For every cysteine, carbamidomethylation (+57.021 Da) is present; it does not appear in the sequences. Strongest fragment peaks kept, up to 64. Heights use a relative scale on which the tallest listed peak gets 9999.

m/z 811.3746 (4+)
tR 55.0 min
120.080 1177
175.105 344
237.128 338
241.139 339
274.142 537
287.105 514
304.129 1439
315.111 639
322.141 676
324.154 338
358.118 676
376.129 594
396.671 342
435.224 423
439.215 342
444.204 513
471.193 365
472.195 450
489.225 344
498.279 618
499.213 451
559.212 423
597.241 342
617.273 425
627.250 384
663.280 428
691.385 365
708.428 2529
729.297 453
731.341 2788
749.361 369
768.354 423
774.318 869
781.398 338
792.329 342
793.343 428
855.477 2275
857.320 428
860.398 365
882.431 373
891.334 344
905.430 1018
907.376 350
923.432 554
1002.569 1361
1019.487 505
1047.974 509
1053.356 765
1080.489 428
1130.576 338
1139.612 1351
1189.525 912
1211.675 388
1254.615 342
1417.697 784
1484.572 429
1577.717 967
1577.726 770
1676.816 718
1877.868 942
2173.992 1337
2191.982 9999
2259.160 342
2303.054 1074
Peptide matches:
1. SSFICNTLQPGCNSVCYDHFFPISHVR [99%]
Formula: C142H208N40O42S3 | Theoretical neutral mass: 3241.4532 Da | Matched intensity: 68% | Bonds covered: 16 of 26 | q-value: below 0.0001 | Protein: Gap junction beta-1 protein (Gjb1, P28230) | Species: Mus musculus | Neutral mass: 3241.469 Da | Residues the ladder does not order: S1-F3, C5-L8, G11-C12, P22-I23, S24-R27
Labelled peaks:
120.080 1177 (immonium F)
175.105 344 (?)
237.128 338 (?)
241.139 339 (?)
274.142 537 (?)
287.105 514 (?)
304.129 1439 (b3-H2O)
315.111 639 (int PGC)
322.141 676 (b3)
324.154 338 (?)
358.118 676 (int CNT-H2O)
376.129 594 (int CNT)
396.671 342 (?)
435.224 423 (b4)
439.215 342 (?)
444.204 513 (?)
471.193 365 (?)
472.195 450 (?)
489.225 344 (?)
498.279 618 (y4)
499.213 451 (?)
559.212 423 (?)
597.241 342 (?)
617.273 425 (?)
627.250 384 (?)
663.280 428 (?)
691.385 365 (y6-NH3)
708.428 2529 (y6)
729.297 453 (?)
731.341 2788 (y18+++)
749.361 369 (?)
768.354 423 (?)
774.318 869 (?)
781.398 338 (?)
792.329 342 (b7-H2O)
793.343 428 (?)
855.477 2275 (y7)
857.320 428 (?)
860.398 365 (?)
882.431 373 (y14++)
891.334 344 (?)
905.430 1018 (b8-H2O)
907.376 350 (?)
923.432 554 (b8)
1002.569 1361 (y8)
1019.487 505 (?)
1047.974 509 (y17++)
1053.356 765 (?)
1080.489 428 (?)
1130.576 338 (?)
1139.612 1351 (y9)
1189.525 912 (?)
1211.675 388 (?)
1254.615 342 (y10)
1417.697 784 (y11)
1484.572 429 (?)
1577.717 967 (?)
1577.726 770 (y12)
1676.816 718 (y13)
1877.868 942 (y15)
2173.992 1337 (y18-H2O)
2191.982 9999 (y18)
2259.160 342 (?)
2303.054 1074 (y19-NH3)

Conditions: The biological source of the sample is Mus musculus. Experimental condition: material: liver. Enzyme: trypsin. The measurements were made on TripleTOF 5600.